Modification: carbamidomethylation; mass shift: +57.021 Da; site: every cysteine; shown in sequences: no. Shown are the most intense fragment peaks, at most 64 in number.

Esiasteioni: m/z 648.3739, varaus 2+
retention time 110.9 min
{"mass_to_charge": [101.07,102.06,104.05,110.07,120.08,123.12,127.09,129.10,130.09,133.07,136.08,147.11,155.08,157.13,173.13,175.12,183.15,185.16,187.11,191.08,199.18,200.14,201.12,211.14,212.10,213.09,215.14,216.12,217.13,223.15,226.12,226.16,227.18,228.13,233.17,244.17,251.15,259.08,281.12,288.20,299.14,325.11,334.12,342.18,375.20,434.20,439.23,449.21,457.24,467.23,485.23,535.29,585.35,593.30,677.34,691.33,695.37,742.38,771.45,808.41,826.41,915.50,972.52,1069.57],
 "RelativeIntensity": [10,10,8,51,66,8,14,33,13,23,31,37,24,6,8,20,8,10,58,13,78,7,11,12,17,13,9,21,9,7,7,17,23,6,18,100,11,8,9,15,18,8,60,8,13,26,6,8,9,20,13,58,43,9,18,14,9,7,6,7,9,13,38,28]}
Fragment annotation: 104.05 -> imm(M); 129.10 -> y_1-H2O; 130.09 -> y_1-NH3; 147.11 -> y_1; 199.18 -> a_2; 212.10 -> int PGG; 226.16 -> y_2-H2O; 227.18 -> b_2; 244.17 -> y_2; 299.14 -> int PGGS; 342.18 -> int PLM; 375.20 -> y_3; 485.23 -> int PGGSSV; 535.29 -> y_11^2+; 585.35 -> y_5; 771.45 -> y_7; 915.50 -> y_9; 972.52 -> y_10; 1069.57 -> y_11
Putative IDs:
#1 IIPGGSSVPLMPK (confidence 0.99)
Calculated monoisotopic mass: 1294.7319 Da
Bonds covered: 8 of 12
From protein: NADH dehydrogenase [ubiquinone] flavoprotein 1, mitochondrial (nuo-1, Q17880)
Protein's organism: Caenorhabditis elegans
Order not shown by the fragments: G5-S6, S7-V8, P9-L10

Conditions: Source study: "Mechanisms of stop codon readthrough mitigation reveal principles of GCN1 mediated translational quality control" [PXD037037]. The study's record names Caenorhabditis elegans and Homo sapiens. Protease for the digest: trypsin. Run on Q Exactive HF, fragmented with HCD.